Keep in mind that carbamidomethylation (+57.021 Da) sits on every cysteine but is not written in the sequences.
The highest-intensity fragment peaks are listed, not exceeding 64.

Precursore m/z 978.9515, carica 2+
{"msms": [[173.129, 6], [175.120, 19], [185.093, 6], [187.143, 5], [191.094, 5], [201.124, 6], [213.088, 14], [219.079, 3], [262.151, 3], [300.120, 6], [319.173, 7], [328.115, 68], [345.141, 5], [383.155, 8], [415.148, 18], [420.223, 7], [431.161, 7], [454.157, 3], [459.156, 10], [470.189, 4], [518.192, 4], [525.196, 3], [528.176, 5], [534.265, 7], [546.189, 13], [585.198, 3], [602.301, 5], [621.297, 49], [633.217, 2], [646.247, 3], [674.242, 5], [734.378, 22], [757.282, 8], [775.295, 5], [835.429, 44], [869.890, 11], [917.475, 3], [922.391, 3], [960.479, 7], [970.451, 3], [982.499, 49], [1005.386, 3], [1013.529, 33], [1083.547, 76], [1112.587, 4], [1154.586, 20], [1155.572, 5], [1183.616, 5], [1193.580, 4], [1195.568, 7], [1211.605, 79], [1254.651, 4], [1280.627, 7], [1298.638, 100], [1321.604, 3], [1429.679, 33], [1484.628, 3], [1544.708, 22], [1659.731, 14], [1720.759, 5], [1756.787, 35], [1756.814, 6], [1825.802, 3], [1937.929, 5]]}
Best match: ISPDDMSGATFTISNTGSR
Confidence: 0.99
Close rivals: -
Modified residues: none
Formula: C80H129N23O32S
Monoisotopic mass: 1955.8895 Da
Mass error: -0.5 ppm
Intensity explained: 81%
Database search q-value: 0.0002
Source protein: Dihydrolipoamide acetyltransferase component of pyruvate dehydrogenase complex (dlaT, A0ABY3Z7Y8)
Peak identities: 173.129 is a2 | 175.120 is y1 | 185.093 is internal SP | 201.124 is b2 | 213.088 is internal PD | 219.079 is internal MS | 262.151 is y2 | 300.120 is internal SPD | 319.173 is y3 | 328.115 is internal PDD | 415.148 is internal SPDD | 420.223 is y4 | 459.156 is internal PDDM | 534.265 is y5 | 546.189 is internal PDDMS | 621.297 is y6 | 734.378 is y7 | 835.429 is y8 | 869.890 is y17-H2O++ | 970.451 is precursor-NH3++ | 982.499 is y9 | 1083.547 is y10 | 1154.586 is y11 | 1211.605 is y12 | 1280.627 is y13-H2O | 1298.638 is y13 | 1429.679 is y14 | 1544.708 is y15 | 1659.731 is y16 | 1756.787 is y17 | 1825.802 is y18-H2O

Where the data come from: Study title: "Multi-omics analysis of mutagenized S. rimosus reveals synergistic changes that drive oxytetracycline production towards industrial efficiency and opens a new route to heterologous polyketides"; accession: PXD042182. The sample is from Streptomyces rimosus subsp. rimosus. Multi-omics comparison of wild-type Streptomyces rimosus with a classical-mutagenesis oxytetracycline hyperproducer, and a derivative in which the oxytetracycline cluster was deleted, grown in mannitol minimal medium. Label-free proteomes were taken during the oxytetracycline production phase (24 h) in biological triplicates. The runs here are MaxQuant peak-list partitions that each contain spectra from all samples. The sample: material: cells. Proteins were proteolysed with trypsin. Recorded on Q Exactive HF. The peak lists were processed by MaxQuant, which moves fragments of known charge to their 1+ m/z.